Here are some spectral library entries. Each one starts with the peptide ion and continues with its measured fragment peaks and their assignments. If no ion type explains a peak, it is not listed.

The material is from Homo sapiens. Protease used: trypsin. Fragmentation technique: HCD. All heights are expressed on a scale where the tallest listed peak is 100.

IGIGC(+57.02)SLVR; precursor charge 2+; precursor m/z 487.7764
143.118 19 a2
153.102 5 b2-H2O
158.092 2 y1-NH3
171.112 22 b2
175.119 36 y1
228.134 4 internal-GIG
474.304 9 y4
634.335 19 y5
691.354 100 y6
804.439 20 y7
861.458 71 y8
How sure: confident

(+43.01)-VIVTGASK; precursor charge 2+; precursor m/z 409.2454
115.088 92 a1
129.103 23 y1-H2O
130.087 11 y1-NH3
143.082 58 b1
147.114 19 y1
159.077 8 internal-TG
173.130 5 internal-VT-CO
183.114 3 internal-VT-H2O
185.166 51 internal-IV-CO
201.124 8 internal-VT
213.161 19 internal-IV
216.135 11 y2-H2O
228.172 3 a2
230.115 9 internal-TGA
234.146 34 y2
240.135 7 internal-VTG-H2O
256.167 26 b2
258.146 5 internal-VTG
281.665 2 y6 2+
305.184 9 y3
314.211 2 internal-IVT
317.147 6 internal-TGAS
329.183 6 internal-VTGA
344.195 2 y4-H2O
355.237 3 b3
362.205 32 y4
445.243 6 y5-H2O
463.253 69 y5
544.312 8 y6-H2O
562.322 100 y6
657.395 4 y7-H2O
675.407 48 y7
How sure: confident